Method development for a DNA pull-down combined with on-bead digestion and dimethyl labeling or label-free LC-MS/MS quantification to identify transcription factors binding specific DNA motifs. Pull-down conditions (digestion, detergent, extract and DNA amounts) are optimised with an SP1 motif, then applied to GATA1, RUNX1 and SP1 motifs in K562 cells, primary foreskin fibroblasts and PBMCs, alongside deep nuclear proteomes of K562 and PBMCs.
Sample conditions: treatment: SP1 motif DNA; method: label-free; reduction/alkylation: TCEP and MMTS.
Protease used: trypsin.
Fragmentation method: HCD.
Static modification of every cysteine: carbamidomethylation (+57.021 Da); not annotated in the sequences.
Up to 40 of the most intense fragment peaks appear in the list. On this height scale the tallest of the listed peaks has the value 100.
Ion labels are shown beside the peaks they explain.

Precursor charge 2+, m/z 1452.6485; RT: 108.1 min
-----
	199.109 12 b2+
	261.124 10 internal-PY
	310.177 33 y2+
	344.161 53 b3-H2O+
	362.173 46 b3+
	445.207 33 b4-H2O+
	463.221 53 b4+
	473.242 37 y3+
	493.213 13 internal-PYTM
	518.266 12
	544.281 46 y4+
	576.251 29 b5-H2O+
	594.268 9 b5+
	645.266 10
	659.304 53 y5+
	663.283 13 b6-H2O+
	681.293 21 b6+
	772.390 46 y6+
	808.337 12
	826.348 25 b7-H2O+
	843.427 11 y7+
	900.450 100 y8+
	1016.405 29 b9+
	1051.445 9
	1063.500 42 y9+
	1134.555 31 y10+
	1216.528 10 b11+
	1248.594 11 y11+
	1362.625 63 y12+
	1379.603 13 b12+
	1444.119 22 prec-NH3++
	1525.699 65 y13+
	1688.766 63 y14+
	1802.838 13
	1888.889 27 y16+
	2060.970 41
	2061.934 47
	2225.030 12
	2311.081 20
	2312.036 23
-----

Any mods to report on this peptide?
No reportable modification.

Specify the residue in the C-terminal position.
Lysine [K].

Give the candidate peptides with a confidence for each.
TPYTMSYGDSLYYNNAYGALDAYYK
Probability: 0.99
Also possible: none

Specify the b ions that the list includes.
b2, b3, b4, b5, b6, b9, b11 and b12.